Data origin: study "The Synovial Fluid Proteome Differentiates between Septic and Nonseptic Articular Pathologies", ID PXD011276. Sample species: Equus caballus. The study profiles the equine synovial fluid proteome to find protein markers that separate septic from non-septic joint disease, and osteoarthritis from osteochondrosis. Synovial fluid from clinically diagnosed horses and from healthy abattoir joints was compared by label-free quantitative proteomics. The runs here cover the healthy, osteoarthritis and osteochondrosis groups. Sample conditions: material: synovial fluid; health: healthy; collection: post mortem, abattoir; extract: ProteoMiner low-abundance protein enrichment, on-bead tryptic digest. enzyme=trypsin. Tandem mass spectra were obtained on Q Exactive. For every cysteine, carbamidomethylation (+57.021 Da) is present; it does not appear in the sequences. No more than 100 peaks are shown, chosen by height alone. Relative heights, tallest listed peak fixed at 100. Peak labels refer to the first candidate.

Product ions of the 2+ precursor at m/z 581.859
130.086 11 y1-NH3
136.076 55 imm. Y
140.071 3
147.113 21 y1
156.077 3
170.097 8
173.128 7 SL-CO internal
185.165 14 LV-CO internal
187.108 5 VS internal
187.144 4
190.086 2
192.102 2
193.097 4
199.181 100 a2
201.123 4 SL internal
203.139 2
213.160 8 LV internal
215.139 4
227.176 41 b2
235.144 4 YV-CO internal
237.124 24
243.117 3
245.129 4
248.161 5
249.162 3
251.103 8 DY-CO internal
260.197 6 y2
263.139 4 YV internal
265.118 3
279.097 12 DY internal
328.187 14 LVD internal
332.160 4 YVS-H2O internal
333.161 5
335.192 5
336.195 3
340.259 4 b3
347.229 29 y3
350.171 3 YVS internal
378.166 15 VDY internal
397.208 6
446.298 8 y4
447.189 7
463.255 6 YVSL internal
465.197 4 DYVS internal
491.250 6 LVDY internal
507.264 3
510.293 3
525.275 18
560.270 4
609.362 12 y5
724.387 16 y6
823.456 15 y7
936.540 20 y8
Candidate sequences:
- LILVDYVSLK - almost certain
Monoisotopic mass: 1161.7009 Da; Intensity explained: 78%; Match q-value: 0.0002; From protein: Serpin family A member 10 (SERPINA10, A0A5F5Q4D2); Precursor neutral mass: 1161.703 Da; Stretches of unproven order: none